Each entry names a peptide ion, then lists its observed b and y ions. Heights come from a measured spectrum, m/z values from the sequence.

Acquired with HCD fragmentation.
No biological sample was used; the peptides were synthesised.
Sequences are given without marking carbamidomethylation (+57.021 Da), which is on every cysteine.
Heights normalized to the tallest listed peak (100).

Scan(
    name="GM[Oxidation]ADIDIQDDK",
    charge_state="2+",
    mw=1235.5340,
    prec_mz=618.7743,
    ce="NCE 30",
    mz=[147.113, 205.064, 262.140, 276.101, 377.167, 391.128, 504.212, 505.225, 590.264, 618.309, 733.336, 846.420, 961.447, 1032.484],
    intensity=[6, 66, 17, 15, 19, 14, 5, 27, 3, 39, 57, 38, 49, 100],
    label=["y1", "b2", "y2", "b3", "y3", "b4", "b5", "y4", "y10^2", "y5", "y6", "y7", "y8", "y9"]
)

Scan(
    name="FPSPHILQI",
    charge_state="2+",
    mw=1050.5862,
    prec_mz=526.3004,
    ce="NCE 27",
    mz=[132.102, 245.128, 260.160, 283.640, 332.160, 340.182, 373.245, 396.724, 452.766, 460.753, 566.272, 623.388, 679.356, 720.440, 792.440, 807.472, 904.525, 920.499],
    intensity=[37, 26, 40, 5, 7, 16, 13, 21, 97, 100, 27, 14, 45, 20, 86, 37, 29, 49],
    label=["y1", "b2", "y2", "b5^2", "b3", "b6^2", "y3", "b7^2", "y8^2", "b8^2", "b5", "y5", "b6", "y6", "b7", "y7", "y8", "b8"]
)

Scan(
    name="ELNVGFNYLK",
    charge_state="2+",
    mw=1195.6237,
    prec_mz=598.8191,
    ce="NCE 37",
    mz=[147.113, 243.134, 260.197, 357.177, 423.260, 456.245, 537.303, 684.372, 741.393, 840.461, 954.504],
    intensity=[27, 25, 27, 19, 27, 1, 22, 18, 100, 22, 23],
    label=["y1", "b2", "y2", "b3", "y3", "b4", "y4", "y5", "y6", "y7", "y8"]
)

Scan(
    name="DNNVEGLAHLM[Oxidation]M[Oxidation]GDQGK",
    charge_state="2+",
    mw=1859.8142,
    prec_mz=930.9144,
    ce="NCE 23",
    mz=[204.134, 230.077, 332.193, 344.120, 443.188, 504.241, 572.231, 645.302, 651.277, 709.824, 742.337, 759.358, 798.312, 813.374, 816.379, 857.862, 873.401, 911.396, 950.433, 1048.455, 1063.517, 1119.492, 1210.552, 1232.576, 1289.598, 1418.640, 1529.636],
    intensity=[19, 12, 81, 19, 38, 12, 19, 19, 12, 19, 12, 19, 38, 19, 19, 6, 100, 31, 25, 44, 25, 50, 12, 12, 31, 25, 31],
    label=["y2", "b2", "y3", "b3", "b4", "y5", "b5", "y12^2", "y6", "y13^2", "b7", "y14^2", "y7", "b8", "y15^2", "b16^2", "y16^2", "y8", "b9", "y9", "b10", "y10", "b11", "y11", "y12", "y13", "b14"]
)

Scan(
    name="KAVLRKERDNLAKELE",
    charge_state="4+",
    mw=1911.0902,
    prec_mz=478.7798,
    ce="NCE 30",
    mz=[148.060, 200.139, 261.145, 465.612, 508.311, 518.282, 538.637, 551.325, 571.660, 589.020, 595.339, 662.396, 697.915, 761.962, 826.484],
    intensity=[27, 1, 12, 4, 3, 1, 3, 11, 24, 6, 100, 2, 11, 2, 2],
    label=["y1", "b2", "y2", "b12^3", "b13^3", "y4", "y13^3", "b14^3", "y14^3", "b15^3", "y15^3", "b11^2", "b12^2", "b13^2", "b14^2"]
)

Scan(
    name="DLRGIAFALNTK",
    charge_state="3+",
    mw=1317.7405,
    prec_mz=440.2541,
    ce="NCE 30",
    mz=[147.113, 238.147, 248.160, 273.666, 313.685, 347.200, 362.203, 385.219, 442.241, 475.287, 545.822, 546.325, 555.325, 602.364, 626.362, 693.393, 764.430, 773.430, 844.468],
    intensity=[8, 2, 20, 3, 2, 8, 33, 4, 12, 60, 5, 100, 48, 2, 99, 40, 10, 24, 8],
    label=["y1", "y4^2", "y2", "y5^2", "b6^2", "y6^2", "y3", "b3", "b4", "y4", "y10^2", "y5", "b5", "y11^2", "b6", "y6", "y7", "b7", "b8"]
)

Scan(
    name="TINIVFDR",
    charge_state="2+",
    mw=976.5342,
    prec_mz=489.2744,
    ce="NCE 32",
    mz=[175.119, 215.139, 290.146, 329.182, 437.214, 442.266, 536.283, 649.367, 763.410, 876.494],
    intensity=[16, 16, 2, 14, 15, 1, 36, 17, 100, 1],
    label=["y1", "b2", "y2", "b3", "y3", "b4", "y4", "y5", "y6", "y7"]
)

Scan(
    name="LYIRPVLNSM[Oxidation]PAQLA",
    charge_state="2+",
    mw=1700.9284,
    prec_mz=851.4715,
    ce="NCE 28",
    mz=[203.139, 277.155, 331.198, 390.239, 499.287, 528.814, 546.340, 602.331, 646.323, 650.858, 686.376, 742.461, 750.406, 806.948, 855.545, 960.482, 969.588, 1056.620, 1156.603, 1203.655, 1312.704, 1371.745, 1425.788, 1499.804],
    intensity=[8, 6, 9, 1, 46, 6, 15, 19, 2, 4, 16, 10, 27, 32, 15, 1, 15, 10, 3, 100, 2, 17, 1, 5],
    label=["y2", "b2", "y3", "b3", "y5", "b9^2", "b4", "b10^2", "y6", "b11^2", "b12^2", "b6", "b13^2", "b14^2", "b7", "y9", "b8", "b9", "y11", "b10", "y12", "b12", "y13", "b13"]
)

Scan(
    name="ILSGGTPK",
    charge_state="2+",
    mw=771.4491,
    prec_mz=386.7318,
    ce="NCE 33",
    mz=[147.113, 227.175, 244.166, 345.213, 459.256, 546.288, 659.372],
    intensity=[31, 11, 100, 4, 9, 69, 26],
    label=["y1", "b2", "y2", "y3", "y5", "y6", "y7"]
)

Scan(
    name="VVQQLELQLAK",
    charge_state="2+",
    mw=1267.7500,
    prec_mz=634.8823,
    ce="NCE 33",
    mz=[147.113, 199.144, 218.150, 327.203, 331.234, 407.755, 455.261, 459.293, 535.814, 568.345, 572.377, 697.388, 701.419, 810.472, 814.503, 938.531, 942.562, 1070.620, 1169.689],
    intensity=[33, 60, 45, 36, 52, 4, 14, 52, 4, 7, 81, 5, 92, 3, 100, 1, 67, 49, 5],
    label=["y1", "b2", "y2", "b3", "y3", "y7^2", "b4", "y4", "y9^2", "b5", "y5", "b6", "y6", "b7", "y7", "b8", "y8", "y9", "y10"]
)

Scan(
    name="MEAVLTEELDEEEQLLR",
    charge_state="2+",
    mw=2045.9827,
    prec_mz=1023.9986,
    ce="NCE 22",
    mz=[175.119, 261.090, 288.203, 332.127, 401.287, 431.196, 529.346, 544.280, 645.328, 658.388, 752.362, 774.370, 787.431, 808.904, 858.439, 893.957, 903.413, 916.473, 958.478, 1016.497, 1031.500, 1131.524, 1144.584, 1260.566, 1273.627, 1389.609, 1402.670, 1503.717, 1518.652, 1616.801, 1646.710, 1715.870, 1759.794, 1786.907, 1872.878],
    intensity=[36, 14, 24, 50, 21, 61, 23, 43, 22, 21, 2, 18, 24, 10, 12, 15, 30, 26, 2, 25, 75, 15, 51, 10, 60, 9, 53, 100, 9, 65, 7, 8, 9, 3, 10],
    label=["y1", "b2", "y2", "b3", "y3", "b4", "y4", "b5", "b6", "y5", "y12^2", "b7", "y6", "y13^2", "y14^2", "y15^2", "b8", "y7", "y16^2", "b9", "y8", "b10", "y9", "b11", "y10", "b12", "y11", "y12", "b13", "y13", "b14", "y14", "b15", "y15", "b16"]
)